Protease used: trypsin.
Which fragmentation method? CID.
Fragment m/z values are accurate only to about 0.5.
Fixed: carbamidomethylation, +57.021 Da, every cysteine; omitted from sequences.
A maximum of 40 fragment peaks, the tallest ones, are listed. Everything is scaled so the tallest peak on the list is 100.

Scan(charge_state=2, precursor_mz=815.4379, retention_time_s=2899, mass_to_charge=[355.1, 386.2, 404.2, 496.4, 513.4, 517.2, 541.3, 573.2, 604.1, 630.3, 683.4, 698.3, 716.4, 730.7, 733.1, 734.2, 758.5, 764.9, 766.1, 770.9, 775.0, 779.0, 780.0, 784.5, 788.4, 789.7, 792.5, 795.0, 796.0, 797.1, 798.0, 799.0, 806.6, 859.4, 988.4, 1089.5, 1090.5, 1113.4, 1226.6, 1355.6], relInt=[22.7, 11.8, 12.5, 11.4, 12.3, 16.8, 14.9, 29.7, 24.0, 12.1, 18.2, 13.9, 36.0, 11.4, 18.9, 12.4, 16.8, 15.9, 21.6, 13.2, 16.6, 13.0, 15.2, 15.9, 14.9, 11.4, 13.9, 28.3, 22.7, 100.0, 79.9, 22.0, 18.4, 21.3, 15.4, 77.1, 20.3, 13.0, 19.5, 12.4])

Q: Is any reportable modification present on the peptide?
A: No modifications to list.

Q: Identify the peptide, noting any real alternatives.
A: VVEGGVTETGALLEQK (confidence 99%)

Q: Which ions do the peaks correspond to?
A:
y10 1089.5
y14^2 716.4
y15^2 766.1
y8 859.4
y10 isotope 1090.5
b13 1226.6
p-H2O^2 806.6
y6-H2O 683.4
y7 758.5
y4 517.2
y9 988.4
b6 541.3
b12 1113.4
y3 404.2
b14 1355.6
a6 513.4
y5 630.3

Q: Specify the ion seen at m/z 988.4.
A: The peak at m/z 988.4 is assigned to y9, which represents the last 9 residues (ETGALLEQK), charge 1+.

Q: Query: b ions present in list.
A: b6, b12, b13 and b14.